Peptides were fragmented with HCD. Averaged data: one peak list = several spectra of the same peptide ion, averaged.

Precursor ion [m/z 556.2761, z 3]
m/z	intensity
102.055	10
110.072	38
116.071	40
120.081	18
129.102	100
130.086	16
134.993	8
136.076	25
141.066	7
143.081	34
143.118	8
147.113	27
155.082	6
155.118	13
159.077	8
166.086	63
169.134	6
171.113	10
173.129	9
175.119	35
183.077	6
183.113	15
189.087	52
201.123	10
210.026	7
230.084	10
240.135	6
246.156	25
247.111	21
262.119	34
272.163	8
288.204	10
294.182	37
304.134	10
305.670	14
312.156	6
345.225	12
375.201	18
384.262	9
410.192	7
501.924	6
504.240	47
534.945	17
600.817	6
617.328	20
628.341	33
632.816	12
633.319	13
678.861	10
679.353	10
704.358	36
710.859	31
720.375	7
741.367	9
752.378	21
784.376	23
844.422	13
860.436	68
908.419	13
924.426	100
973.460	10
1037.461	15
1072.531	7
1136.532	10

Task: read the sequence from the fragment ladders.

The precursor is at m/z 556.2761, its charge is 3+, and its neutral mass is 1665.806 Da.

With water plus a proton (19.018) as the starting point, the y ladder from the C-terminus reads:
y1 175.119: +156.101 = R
y2 246.156: +71.037 = A
y3 375.201: +129.045 = E
y4 504.240: +129.039 = E
y5 617.328: +113.088 = L/I
y6 704.358: +87.030 = S
y8 908.419: +204.061 = tentatively C + T, or G + M(+15.99), order unknown
y9 1037.461: +129.042 = E
y10 1136.532: +99.071 = V
Final y -> MH+: 530.28 = an unread stretch

Series: b; read from: N-terminus; start: a proton (1.007):
b2 247.111: +246.104 = tentatively M(+15.99) + V, order unknown
b3 304.134: +57.023 = G

b 304.134 plus y 1136.532 differs from the neutral mass plus two protons by 227.16 = tentatively A + R, or K + V, order unknown

Result: [246.104]G[227.16]VE[204.061]SLEEAR, incomplete where a mass is shown. Mass does not tell L from I, so L stands for either.

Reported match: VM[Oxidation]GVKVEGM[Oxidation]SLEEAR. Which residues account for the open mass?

246.104 Da is VM[Oxidation], whose residues add up to 246.104.
227.16 Da is VK, whose residues add up to 227.163.
204.061 Da is GM[Oxidation], whose residues add up to 204.057.
The whole peptide comes to 1665.807 Da, against 1665.806 measured.

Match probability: 99%
Fragment ions:
y4 504.240
y6 704.358
y1 175.119
y13^2 710.859
y2 246.156
y14^2 784.376
y14-CH4SO^2 752.378
b2 247.111
y5 617.328
y3 375.201
p-CH4SO^3 534.945
y9 1037.461
b2-CH4SO 183.113
y11^2 13C 633.319
y8 908.419
y8-CH4SO 844.422
y11^2 632.816
y13-CH4SO^2 678.861
y13-CH4SO^2 13C 679.353
y10 1136.532
y9-CH4SO 973.460
b3 304.134
immonium E 102.055
int(GVKV) 384.262
y10-CH4SO 1072.531
y11-CH4SO^2 600.817
b3-CH4SO 240.135